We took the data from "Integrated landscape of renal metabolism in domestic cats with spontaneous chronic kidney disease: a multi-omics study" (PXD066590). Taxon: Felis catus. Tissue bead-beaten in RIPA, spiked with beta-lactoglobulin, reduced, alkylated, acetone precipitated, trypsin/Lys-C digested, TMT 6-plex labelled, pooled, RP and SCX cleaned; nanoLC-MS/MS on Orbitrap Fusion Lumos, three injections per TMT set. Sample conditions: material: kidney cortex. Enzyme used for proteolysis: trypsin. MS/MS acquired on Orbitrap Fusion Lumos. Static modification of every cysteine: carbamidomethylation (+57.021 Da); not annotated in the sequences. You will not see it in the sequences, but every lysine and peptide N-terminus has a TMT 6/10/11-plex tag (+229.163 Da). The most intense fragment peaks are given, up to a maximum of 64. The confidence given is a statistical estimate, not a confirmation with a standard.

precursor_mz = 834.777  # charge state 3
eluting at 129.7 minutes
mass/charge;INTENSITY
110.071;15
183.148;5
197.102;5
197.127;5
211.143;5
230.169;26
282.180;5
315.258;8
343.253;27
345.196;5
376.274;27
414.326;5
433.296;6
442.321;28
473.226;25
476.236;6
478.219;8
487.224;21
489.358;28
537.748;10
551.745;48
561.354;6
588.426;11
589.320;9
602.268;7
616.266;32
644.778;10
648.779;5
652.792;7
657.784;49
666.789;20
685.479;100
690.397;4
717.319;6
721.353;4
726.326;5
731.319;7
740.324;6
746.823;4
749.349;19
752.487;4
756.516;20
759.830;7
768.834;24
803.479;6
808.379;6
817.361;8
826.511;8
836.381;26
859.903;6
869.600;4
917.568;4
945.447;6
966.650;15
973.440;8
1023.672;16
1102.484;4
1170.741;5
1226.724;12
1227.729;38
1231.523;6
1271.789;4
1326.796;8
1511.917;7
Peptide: DMLCSHEETFGPLAPVIK, 99%
Modifications: only the fixed ones
Monoisotopic mass: 2501.3064 Da
Explained intensity: 70%
Species: Felis catus
Order not shown by the fragments: none
Ions assigned: {"y4": 685.479, "b9-H2O++": 657.784, "b7++": 551.745, "b8++": 616.266, "y2": 489.358, "y1": 376.274, "whole tag": 230.169, "b5": 836.381, "b11++": 768.834, "b6++": 487.224, "b9++": 666.789, "y5": 756.516, "b4": 749.349, "y8": 1023.672, "y7": 966.650, "Imm-H": 110.071, "y3": 588.426, "b3": 589.320, "b12++": 817.361, "b6": 973.440, "b6-H2O++": 478.219, "b11-H2O++": 759.830, "b10-H2O++": 731.319, "b2": 476.236, "b10++": 740.324, "a6": 945.447, "b8": 1231.523, "b1": 345.196, "PL-CO internal": 183.148, "PL internal": 211.143, "PV internal": 197.127, "y9": 1170.741, "PLA internal": 282.180, "a4": 721.353, "b7": 1102.484, "y10": 1271.789, "y6": 869.600}